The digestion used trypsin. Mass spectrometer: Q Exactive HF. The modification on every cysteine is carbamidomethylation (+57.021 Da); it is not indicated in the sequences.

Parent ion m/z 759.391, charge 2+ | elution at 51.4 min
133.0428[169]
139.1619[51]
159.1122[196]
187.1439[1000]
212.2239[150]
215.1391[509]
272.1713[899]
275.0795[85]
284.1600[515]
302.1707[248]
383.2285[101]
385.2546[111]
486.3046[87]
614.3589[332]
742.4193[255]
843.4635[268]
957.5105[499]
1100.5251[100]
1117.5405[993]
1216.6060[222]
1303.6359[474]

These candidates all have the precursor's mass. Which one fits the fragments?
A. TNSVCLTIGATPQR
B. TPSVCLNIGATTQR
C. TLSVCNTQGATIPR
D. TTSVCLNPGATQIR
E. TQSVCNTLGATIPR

The answer is TLSVCNTQGATIPR, option C. b and y ions that find a matching peak: 2 for A, 0 for B, 12 for C, 1 for D and 4 for E.

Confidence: 99%
Assignments: 272.1713 (y2); 385.2546 (y3); 486.3046 (y4); 614.3589 (y6); 742.4193 (y7); 843.4635 (y8); 957.5105 (y9); 1117.5405 (y10); 1216.6060 (y11); 1303.6359 (y12); 215.1391 (b2); 302.1707 (b3); 1100.5251 (y10-NH3); 284.1600 (b3-H2O); 383.2285 (b4-H2O); 187.1439 (a2); 275.0795 (int. CN); 133.0428 (immonium C(cam))